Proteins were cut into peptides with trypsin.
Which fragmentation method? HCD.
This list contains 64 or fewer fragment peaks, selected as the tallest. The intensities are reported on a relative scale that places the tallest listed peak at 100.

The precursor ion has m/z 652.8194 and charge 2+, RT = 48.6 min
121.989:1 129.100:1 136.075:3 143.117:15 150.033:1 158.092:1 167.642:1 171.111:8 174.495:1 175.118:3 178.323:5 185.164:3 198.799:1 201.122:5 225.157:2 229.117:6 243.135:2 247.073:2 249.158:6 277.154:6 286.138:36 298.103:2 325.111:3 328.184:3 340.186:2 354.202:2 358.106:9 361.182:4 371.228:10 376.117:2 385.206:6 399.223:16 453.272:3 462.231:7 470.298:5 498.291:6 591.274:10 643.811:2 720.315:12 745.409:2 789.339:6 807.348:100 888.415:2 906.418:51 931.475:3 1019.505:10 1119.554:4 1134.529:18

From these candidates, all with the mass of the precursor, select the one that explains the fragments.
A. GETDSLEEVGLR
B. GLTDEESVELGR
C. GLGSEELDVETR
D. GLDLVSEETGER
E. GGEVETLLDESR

D.

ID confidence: near certain
Fragment matches:
175.118,y1
361.182,y3
462.231,y4
591.274,y5
720.315,y6
807.348,y7
906.418,y8
1019.505,y9
1134.529,y10
171.111,b2
286.138,b3
399.223,b4
498.291,b5
158.092,y1-NH3
789.339,y7-H2O
888.415,y8-H2O
143.117,a2
371.228,a4
470.298,a5
643.811,precursor-H2O 2+
201.122,LD-CO internal
229.117,LD internal
328.184,DLV internal